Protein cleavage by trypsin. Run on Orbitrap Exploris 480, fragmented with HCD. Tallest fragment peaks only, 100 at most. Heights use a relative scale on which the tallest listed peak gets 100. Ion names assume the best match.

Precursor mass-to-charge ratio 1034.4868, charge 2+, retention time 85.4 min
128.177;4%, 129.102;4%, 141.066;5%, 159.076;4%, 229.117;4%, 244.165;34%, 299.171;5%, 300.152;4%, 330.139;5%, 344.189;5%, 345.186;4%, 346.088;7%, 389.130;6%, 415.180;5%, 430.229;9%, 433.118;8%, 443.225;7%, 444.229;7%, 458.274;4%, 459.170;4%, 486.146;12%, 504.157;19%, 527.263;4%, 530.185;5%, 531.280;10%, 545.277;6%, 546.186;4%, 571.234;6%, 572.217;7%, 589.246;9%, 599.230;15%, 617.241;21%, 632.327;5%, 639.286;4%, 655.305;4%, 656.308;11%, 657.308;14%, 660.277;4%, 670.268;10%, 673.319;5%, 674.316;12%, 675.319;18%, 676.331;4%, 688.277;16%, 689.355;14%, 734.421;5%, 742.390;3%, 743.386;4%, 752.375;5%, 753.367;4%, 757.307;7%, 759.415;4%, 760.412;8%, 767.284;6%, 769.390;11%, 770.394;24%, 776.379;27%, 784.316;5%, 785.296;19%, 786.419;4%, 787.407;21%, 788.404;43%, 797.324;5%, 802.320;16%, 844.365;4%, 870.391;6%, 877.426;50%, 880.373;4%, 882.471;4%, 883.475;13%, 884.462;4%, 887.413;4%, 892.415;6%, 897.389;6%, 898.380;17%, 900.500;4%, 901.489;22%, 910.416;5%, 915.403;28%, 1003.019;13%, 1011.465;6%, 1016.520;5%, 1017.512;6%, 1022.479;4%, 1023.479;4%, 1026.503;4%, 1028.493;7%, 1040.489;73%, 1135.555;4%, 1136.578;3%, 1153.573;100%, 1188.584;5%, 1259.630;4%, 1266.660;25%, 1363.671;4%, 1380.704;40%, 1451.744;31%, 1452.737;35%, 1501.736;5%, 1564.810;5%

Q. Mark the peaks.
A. y1-H2O at 129.102, b2-H2O at 141.066, b2 at 159.076, internal DL at 229.117, y2 at 244.165, internal LAN at 299.171, internal DDD at 346.088, b4 at 389.130, internal DDLA at 415.180, y4 at 430.229, internal SDDD at 433.118, internal DDDL at 459.170, b5-H2O at 486.146, b5 at 504.157, y5 at 531.280, a6 at 589.246, b6-H2O at 599.230, b6 at 617.241, y6 at 632.327, b7-H2O at 670.268, b7 at 688.277, y8 at 776.379, b8-H2O at 784.316, b8-NH3 at 785.296, b8 at 802.320, y9 at 877.426, a9 at 887.413, b9-H2O at 897.389, b9-NH3 at 898.380, b9 at 915.403, b10-NH3 at 1011.465, y10-H2O at 1022.479, y10-H2O isotope at 1023.479, b10 at 1028.493, y10 at 1040.489, y11-H2O at 1135.555, y11 at 1153.573, y12 at 1266.660, y13-NH3 at 1363.671, y13 at 1380.704, y14 at 1451.744, y14 isotope at 1452.737, y15 at 1564.810

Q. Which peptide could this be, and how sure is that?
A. ASDDDLANILYTSGTTGEPK
Est. probability: 0.99
Other contenders: nothing close

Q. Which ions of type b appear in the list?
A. b2, b4, b5, b6, b7, b8, b9 and b10.